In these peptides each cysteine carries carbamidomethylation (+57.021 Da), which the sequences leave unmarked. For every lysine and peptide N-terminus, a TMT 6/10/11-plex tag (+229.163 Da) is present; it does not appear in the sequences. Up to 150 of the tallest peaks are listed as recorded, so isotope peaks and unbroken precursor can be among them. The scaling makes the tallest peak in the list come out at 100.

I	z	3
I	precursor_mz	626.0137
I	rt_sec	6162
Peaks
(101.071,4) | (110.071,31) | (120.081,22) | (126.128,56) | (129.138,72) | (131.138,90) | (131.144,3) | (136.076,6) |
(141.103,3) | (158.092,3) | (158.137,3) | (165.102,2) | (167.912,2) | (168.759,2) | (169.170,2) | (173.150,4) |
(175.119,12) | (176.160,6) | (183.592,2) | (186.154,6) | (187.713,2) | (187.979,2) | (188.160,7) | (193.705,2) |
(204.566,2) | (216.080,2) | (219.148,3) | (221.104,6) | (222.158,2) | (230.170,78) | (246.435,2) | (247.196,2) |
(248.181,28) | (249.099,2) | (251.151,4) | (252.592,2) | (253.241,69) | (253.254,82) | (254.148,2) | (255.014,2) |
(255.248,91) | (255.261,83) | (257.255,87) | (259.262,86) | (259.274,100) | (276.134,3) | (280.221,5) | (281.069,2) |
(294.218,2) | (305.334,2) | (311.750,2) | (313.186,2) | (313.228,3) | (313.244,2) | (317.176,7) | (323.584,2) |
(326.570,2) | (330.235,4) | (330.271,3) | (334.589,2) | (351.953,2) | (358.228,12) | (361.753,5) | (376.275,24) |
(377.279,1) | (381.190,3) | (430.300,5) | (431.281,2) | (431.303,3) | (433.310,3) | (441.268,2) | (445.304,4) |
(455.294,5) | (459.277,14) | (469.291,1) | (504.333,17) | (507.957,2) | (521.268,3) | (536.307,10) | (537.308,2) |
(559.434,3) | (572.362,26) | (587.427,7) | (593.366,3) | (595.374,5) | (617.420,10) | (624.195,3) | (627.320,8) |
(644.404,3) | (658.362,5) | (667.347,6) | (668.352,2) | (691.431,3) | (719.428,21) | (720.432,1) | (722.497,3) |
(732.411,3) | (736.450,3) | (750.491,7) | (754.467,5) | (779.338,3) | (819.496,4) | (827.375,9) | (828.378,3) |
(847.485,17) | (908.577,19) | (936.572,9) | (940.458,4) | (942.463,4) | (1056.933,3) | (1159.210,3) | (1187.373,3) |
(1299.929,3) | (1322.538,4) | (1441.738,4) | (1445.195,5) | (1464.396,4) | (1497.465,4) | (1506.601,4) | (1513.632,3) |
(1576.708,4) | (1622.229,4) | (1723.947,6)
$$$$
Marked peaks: y(1) +K = 376.275 | y(2) +C = 536.307 | y(3) +M = 667.347 | y(4) +C = 827.375 | y(5) +L = 940.458 | b(1) +K = 587.427 | b(1)^2 = 294.218 | b(2) +Y = 750.491 | b(3) +W = 936.572 | a(1) = 559.434 | a(2) = 722.497 | a(3) = 908.577 | imm Y = 136.076 | cleaved tag = 230.170 | reporter = 126.128 | reporter = 129.138 | reporter = 131.138 | reporter = 131.144 | y(1) isotope = 377.279 | y(2) isotope = 537.308 | y(3) isotope = 668.352 | y(4) isotope = 828.378
Best hit: KYWLCMCK
P(correct): 90%
Modifications: only the fixed ones
Molecular formula: C77[13C]12H141N16[15N]3O18S3
Calculated mass: 1875.0178 Da
Mass error: +0.8 ppm
Explained intensity: 28%
Cleavages seen: 7 of 7
From protein: Iron-binding zinc finger CDGSH type domain-containing protein (MGAL_10B089103, A0A8B6GLU3)
Residues: 115-122
Organism: Mytilus galloprovincialis
Neutral mass: 1875.019 Da

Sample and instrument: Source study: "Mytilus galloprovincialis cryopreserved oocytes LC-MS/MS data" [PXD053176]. In terms of species, the sample is from Mytilus galloprovincialis. Sample conditions: material: oocytes; multiplexed conditions: seawater control, DMSO 1.5 M, ethylene glycol 1.5 M, each cryoprotectant with flash freezing or monitored slow freezing; fraction: 8. Peptides were generated by digestion with trypsin. The experiment used LTQ Orbitrap Elite as its mass spectrometer.